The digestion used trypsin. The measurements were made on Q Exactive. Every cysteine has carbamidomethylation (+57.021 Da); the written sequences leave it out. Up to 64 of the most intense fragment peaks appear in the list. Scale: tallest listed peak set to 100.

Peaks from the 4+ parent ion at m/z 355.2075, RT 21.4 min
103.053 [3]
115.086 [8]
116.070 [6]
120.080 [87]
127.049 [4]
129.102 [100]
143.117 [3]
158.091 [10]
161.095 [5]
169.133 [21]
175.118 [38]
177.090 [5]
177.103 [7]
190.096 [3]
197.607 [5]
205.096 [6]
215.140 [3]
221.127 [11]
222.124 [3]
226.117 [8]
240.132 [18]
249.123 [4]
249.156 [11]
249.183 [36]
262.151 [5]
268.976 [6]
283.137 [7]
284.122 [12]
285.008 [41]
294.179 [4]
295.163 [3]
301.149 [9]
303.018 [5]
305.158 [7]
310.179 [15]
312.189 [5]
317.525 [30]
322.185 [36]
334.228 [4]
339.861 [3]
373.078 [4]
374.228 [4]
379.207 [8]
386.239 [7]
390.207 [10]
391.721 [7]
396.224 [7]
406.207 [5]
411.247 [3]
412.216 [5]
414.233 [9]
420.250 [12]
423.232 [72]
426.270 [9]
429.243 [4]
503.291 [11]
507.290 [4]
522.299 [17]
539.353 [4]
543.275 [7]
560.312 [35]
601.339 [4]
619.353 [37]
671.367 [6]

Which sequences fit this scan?
KGDKLEKPVTFR
Confidence: 99%

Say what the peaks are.
120.080 (F immonium), 158.091 (y1-NH3), 175.118 (y1), 221.127 (int. TF-CO), 249.123 (int. TF), 283.137 (b3-H2O), 284.122 (b3-NH3), 301.149 (b3), 305.158 (y2-NH3), 310.179 (y5++), 322.185 (y2), 374.228 (y6++), 391.721 (b7-NH3++), 406.207 (y3-NH3), 412.216 (b4-NH3), 414.233 (int. GDKL), 423.232 (y3), 426.270 (int. KPVT), 429.243 (b4), 522.299 (y4), 601.339 (y5-H2O), 619.353 (y5), 671.367 (b6)

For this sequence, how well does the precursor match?
From the calculated m/z, 355.2095, an error of -5.6 ppm follows.

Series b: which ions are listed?
b3, b4 and b6.

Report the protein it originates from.
Rhamnogalacturonan lyase domain-containing protein (NITMOv2_3655, A0A0K2GHF5), residues 170 to 181.